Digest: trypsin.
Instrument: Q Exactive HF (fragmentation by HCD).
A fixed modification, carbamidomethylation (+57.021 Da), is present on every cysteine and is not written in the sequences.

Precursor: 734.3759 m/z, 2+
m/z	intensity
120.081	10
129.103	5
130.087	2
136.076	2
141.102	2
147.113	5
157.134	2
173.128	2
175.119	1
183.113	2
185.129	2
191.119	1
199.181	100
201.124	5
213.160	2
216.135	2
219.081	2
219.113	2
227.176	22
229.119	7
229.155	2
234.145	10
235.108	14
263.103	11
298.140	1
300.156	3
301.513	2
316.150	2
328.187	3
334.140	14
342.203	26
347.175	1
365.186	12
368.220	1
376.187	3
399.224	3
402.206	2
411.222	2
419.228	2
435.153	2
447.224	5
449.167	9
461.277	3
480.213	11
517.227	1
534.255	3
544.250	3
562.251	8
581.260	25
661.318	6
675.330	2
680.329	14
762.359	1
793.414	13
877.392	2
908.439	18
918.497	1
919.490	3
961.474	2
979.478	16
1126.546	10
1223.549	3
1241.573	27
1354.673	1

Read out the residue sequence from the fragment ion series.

The uncharged mass of the precursor at m/z 734.3759 (2+) is 1466.737 Da.

y ions in order from the C-terminus, measured from water plus a proton (19.018):
y1 147.113: +128.095 = K
y2 234.145: +87.032 = S
y3 365.186: +131.041 = M
y4 480.213: +115.027 = D
y5 581.260: +101.047 = T
y6 680.329: +99.069 = V
y7 793.414: +113.085 = L/I
y8 908.439: +115.025 = D
y9 979.478: +71.039 = A
y10 1126.546: +147.068 = F
y11 1241.573: +115.027 = D
Spacing between the final y ion and MH+: 226.17 = tentatively L/I + L/I

Start at 1.007 (a proton) and follow the b series from the N-terminus:
b2 227.176: +226.169 = tentatively L/I + L/I
b3 342.203: +115.027 = D
b 675.330: +333.127 = a mass that would fit M(+15.99) + W

Result: (226.169 Da)DFADLVTDMSK, incomplete where a mass is shown. Leu and Ile weigh the same, so both are written L.

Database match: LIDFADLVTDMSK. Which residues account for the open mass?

226.169: LI, 226.168 by calculation
Peptide mass: 1466.733 Da (calculated).

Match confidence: 0.99
Annotated peaks: a_2 (199.181); y_11 (1241.573); b_3 (342.203); y_5 (581.260); b_2 (227.176); y_8 (908.439); y_9 (979.478); internal DF-CO (235.108); internal DFA (334.140); y_6 (680.329); y_7 (793.414); y_3 (365.186); y_4 (480.213); internal DF (263.103); immonium F (120.081); y_10 (1126.546); y_2 (234.145); internal DFAD (449.167); internal ID (229.119); internal VT (201.124); internal IDFA (447.224); y_1-H2O (129.103); y_1 (147.113); internal ADL (300.156); internal IDF (376.187); internal DLV (328.187); internal ADLV (399.224); b_6 (675.330); y_2-H2O (216.135); internal LV (213.160); internal FA (219.113); internal VTD (316.150); internal VT-H2O (183.113); y_1-NH3 (130.087); internal TDMS (435.153); internal MS (219.081); internal VT-CO (173.128); y_9-H2O (961.474); internal VTD-H2O (298.140); y_3-H2O (347.175); internal FA-CO (191.119)